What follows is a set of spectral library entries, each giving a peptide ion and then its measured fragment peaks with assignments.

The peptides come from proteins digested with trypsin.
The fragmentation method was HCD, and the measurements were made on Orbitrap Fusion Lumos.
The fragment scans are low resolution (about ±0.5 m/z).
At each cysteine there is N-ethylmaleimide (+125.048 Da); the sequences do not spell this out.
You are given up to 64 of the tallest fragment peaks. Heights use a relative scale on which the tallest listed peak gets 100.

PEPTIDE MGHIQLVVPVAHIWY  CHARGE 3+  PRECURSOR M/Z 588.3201
182.08 5 y1
199.18 7
227.22 6
233.14 7
261.10 7
326.48 14
328.03 6
332.21 6
338.66 6
340.66 12 b6^2
342.12 5
352.71 10
360.15 8
361.21 6
362.14 5
367.80 12 y2
376.32 33
381.70 8
388.22 6
390.20 30 b7^2
405.17 9
425.53 15
439.64 15 b8^2
441.04 7
443.21 62 y7^2
447.20 5
457.06 9
459.03 7
471.15 6
473.10 10
474.89 37
488.98 19
492.78 11 y8^2
514.35 5
516.95 6
518.11 33
543.05 10
553.02 6
560.10 23
567.02 13 b5
567.94 5 b5 isotope
570.14 25
571.13 20
578.87 10
579.65 7
617.08 12
641.67 5 b12^2
666.02 9
680.12 33 b6
681.13 6 b6 isotope
688.97 7
704.05 22
719.29 6 y12^2
751.32 11
768.47 17
779.37 94 b7
791.39 5 b14^2
825.12 10
878.26 23 b8
879.27 6 b8 isotope
885.24 100 y7
886.36 14 y7 isotope
915.38 9
984.35 12 y8
Match confidence: 99%

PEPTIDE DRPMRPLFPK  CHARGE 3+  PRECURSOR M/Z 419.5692
120.06 11 F immonium
129.17 7
130.08 3
136.09 3
147.05 6 y1
157.11 3
159.09 4
173.16 7
175.01 4
183.30 3
185.28 4
187.09 6
201.14 5
213.12 3
226.22 6
233.12 5
244.15 7
246.11 3
255.10 3
272.05 3 b2
284.22 3
312.20 3
328.78 9 b5^2
368.94 6
375.99 4
377.01 4
379.17 7
381.27 25 y9^3
390.93 4
397.26 4
402.39 5
407.05 4
408.10 4
410.73 17
413.22 3
414.12 40
433.71 21 b7^2
435.75 5
449.64 8
456.06 5
465.81 3
478.73 3
479.82 3
489.11 4
493.21 40 y8^2
498.24 5
507.18 100 b8^2
527.13 6
528.66 10
536.84 3
539.14 3
555.38 8
564.57 36
572.21 7
577.18 3
578.26 9
589.80 3
601.26 4 y5
606.25 11
628.19 3
636.36 4
638.16 4
725.12 11
741.11 3
Match confidence: 99%

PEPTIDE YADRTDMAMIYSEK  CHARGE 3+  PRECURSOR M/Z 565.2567
173.07 19
187.13 23
201.04 16
203.08 34
215.13 18
217.20 17
231.19 22
243.26 13
245.12 12
264.19 13
272.18 16
359.99 18
363.09 14 y3
389.10 15
413.37 16
433.05 24
434.03 34
463.90 44
490.28 16
515.63 20
526.05 42 y4
528.15 61 b9^2
529.22 14
537.01 17
547.32 21
556.19 65
559.33 38 prec-18^3
582.82 14
611.21 39
639.04 44 y5
645.06 16
646.11 22
667.63 40
691.00 18
714.23 12
717.66 16
722.09 19 b6
723.23 28
725.15 17
730.11 31 y12^2
732.24 100
744.97 21
745.97 15
757.10 37
765.69 54 y13^2
770.05 34 y6
771.26 16
773.33 16
781.69 46
802.18 19
806.16 19
841.48 17
853.24 30 b7
857.90 17
867.25 14
887.39 12
888.33 12
915.20 24
924.21 40 b8
927.41 15
929.41 18
1003.29 34
1055.04 17
1055.86 17
Match confidence: 99%